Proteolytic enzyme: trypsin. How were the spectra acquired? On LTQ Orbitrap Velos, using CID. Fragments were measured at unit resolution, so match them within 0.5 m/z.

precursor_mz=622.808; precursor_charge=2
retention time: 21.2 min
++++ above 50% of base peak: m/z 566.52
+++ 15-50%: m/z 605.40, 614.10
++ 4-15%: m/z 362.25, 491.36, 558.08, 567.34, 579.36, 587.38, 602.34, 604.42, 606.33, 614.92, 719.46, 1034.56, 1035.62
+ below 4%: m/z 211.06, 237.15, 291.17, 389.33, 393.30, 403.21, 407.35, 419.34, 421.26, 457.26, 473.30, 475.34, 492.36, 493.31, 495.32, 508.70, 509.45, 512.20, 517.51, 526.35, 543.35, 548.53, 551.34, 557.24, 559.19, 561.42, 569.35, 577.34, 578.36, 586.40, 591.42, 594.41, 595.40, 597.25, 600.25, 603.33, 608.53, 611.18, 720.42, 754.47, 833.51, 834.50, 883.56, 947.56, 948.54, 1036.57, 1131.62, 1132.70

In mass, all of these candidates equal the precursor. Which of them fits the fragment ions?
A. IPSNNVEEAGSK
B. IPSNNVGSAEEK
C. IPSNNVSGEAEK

IPSNNVEEAGSK, listed as A. Matched b and y ions: 14 for A, 9 for B and 9 for C.

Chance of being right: 99%
Fragment assignments: 291.17 = y3; 362.25 = y4; 491.36 = y5; 719.46 = y7; 833.51 = y8; 947.56 = y9; 1034.56 = y10; 1131.62 = y11; 566.52 = y11²⁺; 883.56 = b8; 602.34 = y6-H2O; 614.10 = p-H2O²⁺; 492.36 = y5 isotope; 720.42 = y7 isotope; 834.50 = y8 isotope; 948.54 = y9 isotope; 1035.62 = y10 isotope; 1132.70 = y11 isotope